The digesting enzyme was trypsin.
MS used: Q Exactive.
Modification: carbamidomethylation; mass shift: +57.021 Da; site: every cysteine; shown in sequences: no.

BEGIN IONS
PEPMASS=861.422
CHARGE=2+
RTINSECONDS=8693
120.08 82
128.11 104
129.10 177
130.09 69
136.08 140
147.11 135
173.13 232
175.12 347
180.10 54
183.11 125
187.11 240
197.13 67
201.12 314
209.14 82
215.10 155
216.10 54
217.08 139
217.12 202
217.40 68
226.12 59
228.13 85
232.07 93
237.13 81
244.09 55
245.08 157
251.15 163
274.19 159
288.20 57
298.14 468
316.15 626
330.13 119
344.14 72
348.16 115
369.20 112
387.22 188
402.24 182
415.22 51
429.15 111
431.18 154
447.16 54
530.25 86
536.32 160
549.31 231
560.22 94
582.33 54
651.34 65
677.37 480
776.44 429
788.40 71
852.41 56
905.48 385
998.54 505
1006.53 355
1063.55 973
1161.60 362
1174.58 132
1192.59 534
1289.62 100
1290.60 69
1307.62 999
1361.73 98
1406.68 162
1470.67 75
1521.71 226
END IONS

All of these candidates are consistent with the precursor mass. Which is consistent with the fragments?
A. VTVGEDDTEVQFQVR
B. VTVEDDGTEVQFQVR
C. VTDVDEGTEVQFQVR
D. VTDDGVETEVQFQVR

The answer is C, VTDVDEGTEVQFQVR. Tally of matched b and y ions: 10 for A, 11 for B, 17 for C and 13 for D.

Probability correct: 99%
Interpreted peaks: 120.08 -> imm F; 173.13 -> a2; 175.12 -> y1; 183.11 -> b2-H2O; 187.11 -> int DV-CO; 201.12 -> b2; 215.10 -> int DV; 217.08 -> int TD; 228.13 -> int VQ; 245.08 -> int DE; 274.19 -> y2; 298.14 -> b3-H2O; 316.15 -> b3; 330.13 -> int DVD; 344.14 -> int VDE; 387.22 -> a4; 402.24 -> y3; 415.22 -> b4; 431.18 -> int TDVD; 530.25 -> b5; 549.31 -> y4; 677.37 -> y5; 776.44 -> y6; 852.41 -> parent-H2O²⁺; 905.48 -> y7; 1006.53 -> y8; 1063.55 -> y9; 1174.58 -> y10-H2O; 1192.59 -> y10; 1289.62 -> y11-H2O; 1290.60 -> y11-NH3; 1307.62 -> y11; 1406.68 -> y12; 1521.71 -> y13
Probable second peptide in the scan: ACQSIYPLHDVYVR (2+, m/z 860.93): 232.07 -> b2; 447.16 -> b4; 536.32 -> y4; 651.34 -> y5; 788.40 -> y6; 998.54 -> y8; 1161.60 -> y9